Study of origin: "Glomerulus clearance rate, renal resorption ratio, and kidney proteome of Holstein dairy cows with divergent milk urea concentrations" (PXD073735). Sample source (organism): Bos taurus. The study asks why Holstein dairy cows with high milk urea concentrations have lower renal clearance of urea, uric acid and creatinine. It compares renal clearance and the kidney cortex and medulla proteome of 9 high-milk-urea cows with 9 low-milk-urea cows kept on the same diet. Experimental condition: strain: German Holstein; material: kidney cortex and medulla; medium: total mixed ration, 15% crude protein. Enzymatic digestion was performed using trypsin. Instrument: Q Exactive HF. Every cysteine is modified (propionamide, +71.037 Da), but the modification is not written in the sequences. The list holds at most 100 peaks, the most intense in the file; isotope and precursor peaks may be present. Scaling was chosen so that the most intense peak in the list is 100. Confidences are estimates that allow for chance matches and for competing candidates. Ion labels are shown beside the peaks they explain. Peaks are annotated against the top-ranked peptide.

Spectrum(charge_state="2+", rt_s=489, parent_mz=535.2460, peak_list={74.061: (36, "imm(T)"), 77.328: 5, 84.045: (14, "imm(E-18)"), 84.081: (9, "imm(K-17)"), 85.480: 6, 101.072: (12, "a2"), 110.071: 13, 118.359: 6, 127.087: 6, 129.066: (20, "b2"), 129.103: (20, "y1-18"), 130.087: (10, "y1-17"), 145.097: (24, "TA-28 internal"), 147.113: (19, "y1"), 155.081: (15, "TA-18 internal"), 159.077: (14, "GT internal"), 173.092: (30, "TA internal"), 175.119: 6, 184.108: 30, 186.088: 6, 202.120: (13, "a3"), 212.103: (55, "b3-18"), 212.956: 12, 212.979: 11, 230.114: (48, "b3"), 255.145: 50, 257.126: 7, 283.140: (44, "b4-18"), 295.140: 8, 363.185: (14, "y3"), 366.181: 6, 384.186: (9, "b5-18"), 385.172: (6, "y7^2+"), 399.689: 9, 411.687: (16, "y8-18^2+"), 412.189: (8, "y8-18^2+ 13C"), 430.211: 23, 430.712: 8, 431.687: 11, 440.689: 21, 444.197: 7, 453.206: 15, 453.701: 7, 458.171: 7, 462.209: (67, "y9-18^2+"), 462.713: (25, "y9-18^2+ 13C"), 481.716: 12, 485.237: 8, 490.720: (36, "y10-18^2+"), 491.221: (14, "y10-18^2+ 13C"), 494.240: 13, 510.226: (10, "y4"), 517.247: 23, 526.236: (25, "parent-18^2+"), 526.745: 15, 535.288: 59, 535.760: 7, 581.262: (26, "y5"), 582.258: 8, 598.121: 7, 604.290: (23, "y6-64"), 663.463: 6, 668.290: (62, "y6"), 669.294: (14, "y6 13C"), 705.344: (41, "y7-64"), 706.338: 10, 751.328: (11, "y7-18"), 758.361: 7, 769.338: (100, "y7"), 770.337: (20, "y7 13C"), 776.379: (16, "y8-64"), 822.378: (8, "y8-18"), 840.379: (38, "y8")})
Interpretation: AGTATSAM(ox)SEK
Probability correct: 0.99
Chemical formula: C41H72N12O19S | Calculated monoisotopic mass: 1068.4757 Da | Precursor error: +1.6 ppm | Cleavages seen: 8 of 10 | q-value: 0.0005 | From protein: VPS35 endosomal protein-sorting factor-like (VPS35L, A0ABI0NJF3) | Protein positions: 147-157 | Measured neutral mass: 1068.477 Da